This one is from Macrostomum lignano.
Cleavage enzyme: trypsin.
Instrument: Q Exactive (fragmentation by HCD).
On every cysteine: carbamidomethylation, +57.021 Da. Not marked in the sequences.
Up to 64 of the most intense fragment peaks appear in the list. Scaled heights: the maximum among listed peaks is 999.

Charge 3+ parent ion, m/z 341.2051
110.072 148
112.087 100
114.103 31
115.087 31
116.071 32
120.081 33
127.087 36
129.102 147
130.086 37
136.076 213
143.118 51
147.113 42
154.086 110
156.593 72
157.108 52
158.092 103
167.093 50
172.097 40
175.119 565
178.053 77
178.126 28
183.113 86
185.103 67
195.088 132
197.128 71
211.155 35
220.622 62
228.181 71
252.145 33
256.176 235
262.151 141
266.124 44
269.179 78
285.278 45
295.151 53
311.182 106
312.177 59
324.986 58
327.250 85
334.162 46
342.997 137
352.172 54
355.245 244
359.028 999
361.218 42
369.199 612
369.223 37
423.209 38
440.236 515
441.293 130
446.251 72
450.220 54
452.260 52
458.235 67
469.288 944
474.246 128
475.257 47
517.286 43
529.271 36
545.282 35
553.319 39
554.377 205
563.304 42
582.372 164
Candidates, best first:
1) RVVNIAGHR (confident)
Monoisotopic mass: 1020.5941 Da; Precursor mass error: -0.6 ppm; Matched intensity: 60%; Bond coverage: 7 of 8; Precursor neutral mass: 1020.593 Da
Peak identities:
mz,ion
110.072,imm(H)
112.087,imm(R-NH3)
120.081,b2-NH3^2
156.593,y2^2
157.108,y1-H2O
158.092,y1-NH3
167.093,GH-CO internal
175.119,y1
178.126,b3^2
185.103,y3^2
195.088,GH internal
220.622,y4^2
228.181,a2
256.176,b2
266.124,AGH internal
295.151,y2-NH3
312.177,y2
327.250,a3
352.172,y3-NH3
355.245,b3
369.199,y3
423.209,y4-NH3
440.236,y4
441.293,a4
452.260,b4-NH3
469.288,b4
553.319,y5
554.377,a5
582.372,b5